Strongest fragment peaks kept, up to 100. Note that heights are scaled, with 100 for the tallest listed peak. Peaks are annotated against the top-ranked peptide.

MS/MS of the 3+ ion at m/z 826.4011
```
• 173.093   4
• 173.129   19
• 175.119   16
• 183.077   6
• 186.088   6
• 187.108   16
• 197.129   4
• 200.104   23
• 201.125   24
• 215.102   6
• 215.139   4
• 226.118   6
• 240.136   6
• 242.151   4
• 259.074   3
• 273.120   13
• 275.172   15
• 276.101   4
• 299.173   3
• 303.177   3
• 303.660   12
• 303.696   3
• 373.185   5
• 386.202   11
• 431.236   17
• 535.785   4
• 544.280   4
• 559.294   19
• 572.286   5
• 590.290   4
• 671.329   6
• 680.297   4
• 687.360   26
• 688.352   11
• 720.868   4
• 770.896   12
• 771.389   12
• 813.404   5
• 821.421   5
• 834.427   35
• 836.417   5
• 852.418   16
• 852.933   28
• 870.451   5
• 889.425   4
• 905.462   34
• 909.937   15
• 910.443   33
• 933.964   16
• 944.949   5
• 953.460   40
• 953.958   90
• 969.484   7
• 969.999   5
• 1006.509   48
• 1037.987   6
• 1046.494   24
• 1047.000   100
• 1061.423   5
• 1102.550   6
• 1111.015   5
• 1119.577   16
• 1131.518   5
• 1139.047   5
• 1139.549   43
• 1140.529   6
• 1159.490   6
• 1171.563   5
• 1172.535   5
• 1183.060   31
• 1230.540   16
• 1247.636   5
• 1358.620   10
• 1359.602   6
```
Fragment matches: nothing assigned
Leading candidate: not identified
Measured neutral mass: 2476.181 Da

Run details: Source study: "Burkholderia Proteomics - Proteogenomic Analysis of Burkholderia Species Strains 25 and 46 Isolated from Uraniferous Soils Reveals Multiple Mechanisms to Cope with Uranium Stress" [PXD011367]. The biological material was derived from Burkholderia sp. H5.7(2011). Recorded for this sample: strain: SRS-46; genome: SAMN08567954; material: cells; treatment: uranyl nitrate; dose: 1000 µM uranium; time: 1 day; medium: 4 M medium with 0.04% yeast extract. Protease: trypsin. Measured on Q Exactive.